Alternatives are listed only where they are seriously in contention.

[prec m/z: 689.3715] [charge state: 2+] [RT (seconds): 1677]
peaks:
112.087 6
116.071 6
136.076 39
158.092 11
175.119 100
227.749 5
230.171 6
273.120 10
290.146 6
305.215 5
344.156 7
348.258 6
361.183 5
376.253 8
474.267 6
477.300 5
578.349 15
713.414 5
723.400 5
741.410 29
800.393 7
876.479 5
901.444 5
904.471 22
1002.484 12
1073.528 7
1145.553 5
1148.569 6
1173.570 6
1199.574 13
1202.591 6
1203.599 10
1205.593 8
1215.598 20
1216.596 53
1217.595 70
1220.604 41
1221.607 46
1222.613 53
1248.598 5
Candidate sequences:
1) (+304.21)-ATTYYLADR	99%
Mods: a TMTpro tag on the N-terminus
Formula: C56[13C]7H97N13[15N]2O19
Monoisotopic mass: 1376.7261 Da
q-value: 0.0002
From protein: DIS3-like exonuclease 1 (DIS3L, Q8TF46)
Position in protein: 526-534
Taxon: Homo sapiens
Fragment assignments: 175.12 y1, 136.08 Y immonium, 741.41 b4, 904.47 b5, 578.35 b3, 1002.48 y8, 158.09 y1-NH3, 273.12 y2-NH3, 376.25 b1, 800.39 y6, 344.16 y3-NH3, 112.09 R-NH3 immonium, 290.15 y2, 474.27 y4, 348.26 a1, 901.44 y7, 723.40 b4-H2O, 361.18 y3, 713.41 a4, 876.48 a5, 477.30 b2, 305.22 whole tag

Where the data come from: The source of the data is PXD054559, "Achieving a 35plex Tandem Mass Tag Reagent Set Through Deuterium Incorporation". Sample: Homo sapiens. Recorded for this sample: material: cells. The protease here was trypsin. How were the ions fragmented? By HCD.